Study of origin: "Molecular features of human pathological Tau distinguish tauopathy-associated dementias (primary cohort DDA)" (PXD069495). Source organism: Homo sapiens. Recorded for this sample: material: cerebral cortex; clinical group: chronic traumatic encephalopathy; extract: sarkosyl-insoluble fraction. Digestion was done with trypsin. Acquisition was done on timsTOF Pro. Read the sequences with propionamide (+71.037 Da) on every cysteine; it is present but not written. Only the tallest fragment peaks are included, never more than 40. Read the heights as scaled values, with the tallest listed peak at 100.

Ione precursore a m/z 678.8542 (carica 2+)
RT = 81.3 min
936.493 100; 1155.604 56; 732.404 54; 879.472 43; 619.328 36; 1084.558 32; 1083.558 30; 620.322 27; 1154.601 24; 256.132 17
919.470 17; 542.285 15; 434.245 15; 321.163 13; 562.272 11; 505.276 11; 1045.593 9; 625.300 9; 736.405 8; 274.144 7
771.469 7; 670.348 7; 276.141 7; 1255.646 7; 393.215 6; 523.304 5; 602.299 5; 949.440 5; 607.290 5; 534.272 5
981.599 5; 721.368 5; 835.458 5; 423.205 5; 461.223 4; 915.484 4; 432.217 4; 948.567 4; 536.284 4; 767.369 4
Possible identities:
#1 TTAFGFLNALCK | near certain, 99%
Formula: C62H97N15O17S
Calculated monoisotopic mass: 1355.6908 Da
Bonds covered: 10 of 11
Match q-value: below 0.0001
Protein match: Synaptic vesicle glycoprotein 2A (SV2A, Q7L0J3)
Protein's organism: Homo sapiens
Order not shown by the fragments: C11-K12
Marked peaks: b3-H2O at 256.13; b3 at 274.14; y2 at 321.16; int AFGF at 423.21; y3 at 434.25; y4 at 505.28; y9++ at 542.29; y5-NH3 at 602.30; b6-H2O at 607.29; y5 at 619.33; b6 at 625.30; prec-NH3++ at 670.35; y6 at 732.40; y7 at 879.47; y8-NH3 at 919.47; y8 at 936.49; y9 at 1083.56; y9 isotope at 1084.56; y10 at 1154.60; y11 at 1255.65